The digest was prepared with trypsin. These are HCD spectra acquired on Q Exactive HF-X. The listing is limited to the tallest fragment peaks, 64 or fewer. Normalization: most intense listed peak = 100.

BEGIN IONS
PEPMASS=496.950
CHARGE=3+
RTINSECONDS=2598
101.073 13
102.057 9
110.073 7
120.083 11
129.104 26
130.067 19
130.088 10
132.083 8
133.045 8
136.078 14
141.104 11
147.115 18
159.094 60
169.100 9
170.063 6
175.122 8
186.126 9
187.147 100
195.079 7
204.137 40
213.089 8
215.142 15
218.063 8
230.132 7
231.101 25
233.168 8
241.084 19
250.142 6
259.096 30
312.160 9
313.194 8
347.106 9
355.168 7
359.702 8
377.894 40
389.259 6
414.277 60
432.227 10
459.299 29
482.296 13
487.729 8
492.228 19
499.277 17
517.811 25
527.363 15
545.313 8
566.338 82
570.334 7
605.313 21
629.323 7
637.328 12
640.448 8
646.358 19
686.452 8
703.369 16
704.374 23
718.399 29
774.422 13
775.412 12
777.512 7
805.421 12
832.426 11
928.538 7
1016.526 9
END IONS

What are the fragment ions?
a1 (102.057); imm H (110.073); y1-H2O (129.104); y1-NH3 (130.088); y1 (147.115); y2-H2O (186.126); y2 (204.137); a2 (231.101); b2-H2O (241.084); b2 (259.096); internal-PAGE (355.168); y11³⁺ (377.894); y7²⁺ (389.259); y4 (414.277); y9²⁺ (482.296); internal-PAGEH (492.228); y10²⁺ (517.811); y5 (527.363); y11²⁺ (566.338); internal-PAGEHI (605.313); y6 (640.448); y7 (777.512)

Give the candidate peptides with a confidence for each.
  EEVPAGEHIIPIGK	90%